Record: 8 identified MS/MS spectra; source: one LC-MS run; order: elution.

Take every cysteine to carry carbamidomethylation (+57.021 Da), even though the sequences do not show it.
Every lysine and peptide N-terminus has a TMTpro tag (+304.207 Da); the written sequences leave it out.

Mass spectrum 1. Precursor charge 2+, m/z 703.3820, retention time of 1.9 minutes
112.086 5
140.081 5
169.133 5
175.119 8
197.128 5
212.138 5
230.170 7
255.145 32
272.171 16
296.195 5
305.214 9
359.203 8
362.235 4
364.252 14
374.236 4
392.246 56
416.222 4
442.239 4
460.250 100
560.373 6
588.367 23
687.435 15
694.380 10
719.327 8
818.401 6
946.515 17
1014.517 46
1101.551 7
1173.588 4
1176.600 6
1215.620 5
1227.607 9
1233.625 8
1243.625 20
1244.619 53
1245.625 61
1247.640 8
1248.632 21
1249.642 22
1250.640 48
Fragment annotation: 175.119 y1, 272.171 y2, 359.203 y3, 460.250 y4, 719.327 y7, 818.401 y8, 1014.517 y10, 392.246 b1, 588.367 b3, 687.435 b4, 946.515 b7, 255.145 y2-NH3, 442.239 y4-H2O, 364.252 a1, 560.373 a3, 694.380 p-H2O^2, 169.133 int(PV-CO), 197.128 int(PV), 296.195 int(PVV), 112.086 R-NH3 immonium, 305.214 cleaved tag
Leading candidate: SPVVSGDTSPR 99%
Calculated monoisotopic mass: 1404.7533 Da
Species: Homo sapiens
Residues the ladder does not order: P2-V3, S5-D7

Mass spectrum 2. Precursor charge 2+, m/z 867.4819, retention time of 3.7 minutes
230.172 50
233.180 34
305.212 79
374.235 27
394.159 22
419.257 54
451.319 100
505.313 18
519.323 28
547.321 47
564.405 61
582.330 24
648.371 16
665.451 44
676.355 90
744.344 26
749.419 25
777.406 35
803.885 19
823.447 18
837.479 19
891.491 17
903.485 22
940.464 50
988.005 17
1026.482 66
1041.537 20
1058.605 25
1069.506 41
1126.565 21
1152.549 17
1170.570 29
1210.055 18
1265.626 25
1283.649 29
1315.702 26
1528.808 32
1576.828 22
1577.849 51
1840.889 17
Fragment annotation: 451.319 y1, 564.405 y2, 665.451 y3, 1058.605 y6, 1315.702 y8, 419.257 b1, 547.321 b2, 676.355 b3, 777.406 b4, 940.464 b5, 1069.506 b6, 1170.570 b7, 1283.649 b8, 1152.549 b7-H2O, 1265.626 b8-H2O, 519.323 a2, 648.371 a3, 394.159 int(ETY), 305.212 cleaved tag
Leading candidate: NQETYETLK 99%
Calculated monoisotopic mass: 1732.9493 Da
Species: Homo sapiens
Residues the ladder does not order: none

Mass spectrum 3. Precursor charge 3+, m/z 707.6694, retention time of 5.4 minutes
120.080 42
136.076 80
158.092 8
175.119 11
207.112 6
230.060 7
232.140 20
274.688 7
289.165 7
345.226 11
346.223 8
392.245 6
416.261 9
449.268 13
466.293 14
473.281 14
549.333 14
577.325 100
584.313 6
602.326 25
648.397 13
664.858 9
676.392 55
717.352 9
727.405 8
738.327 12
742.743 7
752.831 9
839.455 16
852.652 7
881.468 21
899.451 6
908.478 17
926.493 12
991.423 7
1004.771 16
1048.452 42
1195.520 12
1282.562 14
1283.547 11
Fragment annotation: 175.119 y1, 232.140 y2, 345.226 y3, 416.261 y4, 473.281 y5, 602.326 y6, 717.352 y7, 991.423 y9, 1048.452 y10, 1195.520 y11, 1282.562 y12, 392.245 b1, 449.268 b2, 577.325 b3, 676.392 b4, 839.455 b5, 926.493 b6, 158.092 y1-NH3, 584.313 y6-H2O, 908.478 b6-H2O, 549.333 a3, 648.397 a4, 120.080 F immonium, 136.076 Y immonium
Leading candidate: SGQVYSFGCNDEGALGR 99%
Calculated monoisotopic mass: 2119.9918 Da
Species: Homo sapiens
Residues the ladder does not order: C9-N10

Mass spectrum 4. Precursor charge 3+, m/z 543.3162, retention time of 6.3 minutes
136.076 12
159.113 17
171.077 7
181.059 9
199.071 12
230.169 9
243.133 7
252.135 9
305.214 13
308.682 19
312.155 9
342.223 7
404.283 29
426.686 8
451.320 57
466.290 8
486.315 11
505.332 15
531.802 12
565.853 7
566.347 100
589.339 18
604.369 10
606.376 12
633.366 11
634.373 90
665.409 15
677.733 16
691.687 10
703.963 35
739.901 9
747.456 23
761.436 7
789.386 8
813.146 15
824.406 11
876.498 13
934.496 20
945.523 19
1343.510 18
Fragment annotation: 451.320 y1, 566.347 y2, 665.409 y3, 404.283 b1, 505.332 b2, 634.373 b3, 747.456 b4, 876.498 b5, 945.523 b6-H2O, 606.376 a3, 243.133 int(EL), 305.214 cleaved tag
Leading candidate: VTELESVDK 99%
Calculated monoisotopic mass: 1626.9325 Da
Species: Homo sapiens
Residues the ladder does not order: none

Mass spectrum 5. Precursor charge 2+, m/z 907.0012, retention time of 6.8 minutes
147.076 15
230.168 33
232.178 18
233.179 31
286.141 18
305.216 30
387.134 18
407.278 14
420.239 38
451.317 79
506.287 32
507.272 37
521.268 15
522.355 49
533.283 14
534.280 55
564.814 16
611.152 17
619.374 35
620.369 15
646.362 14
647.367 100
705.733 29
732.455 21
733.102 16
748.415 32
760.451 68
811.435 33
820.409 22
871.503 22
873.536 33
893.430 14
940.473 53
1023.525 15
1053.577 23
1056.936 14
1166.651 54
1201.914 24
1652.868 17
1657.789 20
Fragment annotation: 451.317 y1, 522.355 y2, 811.435 y4, 940.473 y5, 1053.577 y6, 1166.651 y7, 420.239 b1, 534.280 b2, 647.367 b3, 760.451 b4, 873.536 b5, 506.287 a2, 619.374 a3, 732.455 a4, 305.216 cleaved tag
Leading candidate: DNILIECEAK 99%
Calculated monoisotopic mass: 1811.9948 Da
Species: Homo sapiens
Residues the ladder does not order: C7-E8

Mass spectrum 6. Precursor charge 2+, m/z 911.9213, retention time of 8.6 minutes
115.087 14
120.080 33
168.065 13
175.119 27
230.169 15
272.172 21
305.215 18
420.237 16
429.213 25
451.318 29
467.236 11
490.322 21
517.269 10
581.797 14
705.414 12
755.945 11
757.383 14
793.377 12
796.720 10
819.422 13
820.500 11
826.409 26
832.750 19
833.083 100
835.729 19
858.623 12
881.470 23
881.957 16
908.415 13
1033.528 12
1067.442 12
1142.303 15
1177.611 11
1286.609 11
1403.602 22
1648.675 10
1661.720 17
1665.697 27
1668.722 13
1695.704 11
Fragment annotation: 175.119 y1, 517.269 y4, 793.377 y6, 1403.602 y10, 420.237 b1, 120.080 F immonium
Leading candidate: DYWTCFEVNER 90%
Calculated monoisotopic mass: 1821.8317 Da
Species: Homo sapiens
Residues the ladder does not order: Y2-C5, F6-E7, V8-E10

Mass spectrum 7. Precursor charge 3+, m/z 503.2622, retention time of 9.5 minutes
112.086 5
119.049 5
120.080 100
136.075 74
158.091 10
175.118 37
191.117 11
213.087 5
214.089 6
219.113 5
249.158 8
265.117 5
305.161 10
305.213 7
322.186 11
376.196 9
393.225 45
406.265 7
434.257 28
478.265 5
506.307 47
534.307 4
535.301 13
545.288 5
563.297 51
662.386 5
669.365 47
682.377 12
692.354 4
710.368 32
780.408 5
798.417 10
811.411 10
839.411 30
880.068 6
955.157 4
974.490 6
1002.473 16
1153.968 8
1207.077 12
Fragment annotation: 175.118 y1, 322.186 y2, 393.225 y3, 506.307 y4, 669.365 y5, 798.417 y6, 434.257 b1, 563.297 b2, 710.368 b3, 839.411 b4, 1002.473 b5, 158.091 y1-NH3, 305.161 y2-NH3, 376.196 y3-NH3, 780.408 y6-H2O, 545.288 b2-H2O, 692.354 b3-H2O, 406.265 a1, 535.301 a2, 682.377 a3, 811.411 a4, 191.117 int(AF-CO), 219.113 int(AF), 112.086 R-NH3 immonium, 120.080 F immonium, 136.075 Y immonium, 305.213 cleaved tag
Leading candidate: EEFEYIAFR 99%
Calculated monoisotopic mass: 1506.7679 Da
Species: Homo sapiens
Residues the ladder does not order: none

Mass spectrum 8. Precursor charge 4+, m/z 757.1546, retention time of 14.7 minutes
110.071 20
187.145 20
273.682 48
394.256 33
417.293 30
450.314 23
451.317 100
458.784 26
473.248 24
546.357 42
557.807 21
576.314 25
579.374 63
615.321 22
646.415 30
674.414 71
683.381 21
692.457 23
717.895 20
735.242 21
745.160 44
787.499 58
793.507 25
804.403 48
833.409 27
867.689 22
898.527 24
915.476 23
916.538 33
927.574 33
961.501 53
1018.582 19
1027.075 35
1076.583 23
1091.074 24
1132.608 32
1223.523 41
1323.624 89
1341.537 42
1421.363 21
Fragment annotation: 451.317 y1, 579.374 y2, 692.457 y3, 793.507 y4, 546.357 b2, 674.414 b3, 787.499 b4, 916.538 b5, 1132.608 b7, 1018.582 y6-NH3, 898.527 b5-H2O, 646.415 a3
Leading candidate: IQQLESELQDLEMENQTLQK 90%
Calculated monoisotopic mass: 3024.5935 Da
Species: Homo sapiens
Residues the ladder does not order: I1-Q2, S6-E7, L8-Q16

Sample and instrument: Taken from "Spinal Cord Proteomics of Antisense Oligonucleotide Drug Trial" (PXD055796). Source organism: Homo sapiens. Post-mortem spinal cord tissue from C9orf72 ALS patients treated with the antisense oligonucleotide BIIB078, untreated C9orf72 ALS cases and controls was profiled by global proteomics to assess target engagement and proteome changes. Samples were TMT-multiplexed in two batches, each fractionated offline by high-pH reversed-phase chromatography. Sample details: run type: fraction series; material: spinal cord tissue; extract: high-pH reversed-phase peptide fraction; fraction: 62. The digesting enzyme was trypsin. Instrument: Orbitrap Astral; fragmentation: HCD.